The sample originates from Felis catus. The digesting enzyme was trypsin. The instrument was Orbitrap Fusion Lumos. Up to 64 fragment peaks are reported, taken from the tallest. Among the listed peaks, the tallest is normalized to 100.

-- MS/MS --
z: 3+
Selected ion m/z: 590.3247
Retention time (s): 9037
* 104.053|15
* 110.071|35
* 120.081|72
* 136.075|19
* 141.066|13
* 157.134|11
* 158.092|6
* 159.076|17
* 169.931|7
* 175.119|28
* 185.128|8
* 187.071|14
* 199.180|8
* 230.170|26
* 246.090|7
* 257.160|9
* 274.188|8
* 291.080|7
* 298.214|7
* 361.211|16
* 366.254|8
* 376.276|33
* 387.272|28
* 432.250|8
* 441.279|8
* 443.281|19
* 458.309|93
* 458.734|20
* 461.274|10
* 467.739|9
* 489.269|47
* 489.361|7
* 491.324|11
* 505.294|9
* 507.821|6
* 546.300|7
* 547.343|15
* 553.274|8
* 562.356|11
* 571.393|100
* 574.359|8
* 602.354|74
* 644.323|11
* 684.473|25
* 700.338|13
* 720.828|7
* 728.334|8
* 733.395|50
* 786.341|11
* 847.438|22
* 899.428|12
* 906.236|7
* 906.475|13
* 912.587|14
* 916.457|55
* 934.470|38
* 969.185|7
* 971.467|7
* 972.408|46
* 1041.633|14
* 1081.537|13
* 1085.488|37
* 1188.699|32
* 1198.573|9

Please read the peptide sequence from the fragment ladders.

The precursor at m/z 590.3247 with charge 3+ has a neutral mass of 1767.952 Da.

y series, C-terminal residue first, counted from water plus a proton (19.018):
y1 175.119: +156.101 = R
y2 274.188: +99.069 = V
y3 387.272: +113.084 = L/I
y4 458.309: +71.037 = A
y5 571.393: +113.084 = L/I
y6 684.473: +113.080 = L/I
y8 912.587: +228.114 = maybe D + L/I, or E + V; order not shown
y9 1041.633: +129.046 = E
y10 1188.699: +147.066 = F
Interval from the last y ion to the full peptide (MH+): 580.26 = an unread stretch

b-ion ladder, read starting at the N-terminus, from a single proton (1.007):
b ion 187.071: +186.064 = maybe W, or A + D, or E + G; order not shown
b ion 728.334: +541.263 = an unread stretch
b ion 972.408: +244.074 = maybe D + E, or M(+15.99) + P; order not shown
b ion 1085.488: +113.080 = L/I
b ion 1198.573: +113.085 = L/I

Joining the ladders at b 187.071 and y 1188.699: 394.20 = an unread stretch
Joining the ladders at b 972.408 and y 912.587: 115.03 = D

What the steps support is <gap 186.064><gap 394.20>FEDLLLALVR; they leave the rest open. Each L may be isoleucine.

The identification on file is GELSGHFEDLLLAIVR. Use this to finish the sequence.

186.064: GE, 186.064 by calculation
394.20: LSGH, 394.196 by calculation
Its calculated mass is 1767.952 Da, and the precursor gives 1767.952.

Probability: 0.99
Peak identities:
110.071	H immonium
120.081	F immonium
157.134	internal-LA-CO
158.092	y1-NH3
159.076	a2
175.119	y1
185.128	internal-LA
187.071	b2
257.160	y2-NH3
274.188	y2
298.214	internal-LLA
387.272	y3
441.279	y4-NH3
458.309	y4
571.393	y5
684.473	y6
700.338	a7
728.334	b7
912.587	y8
972.408	b9
1041.633	y9
1085.488	b10
1188.699	y10
1198.573	b11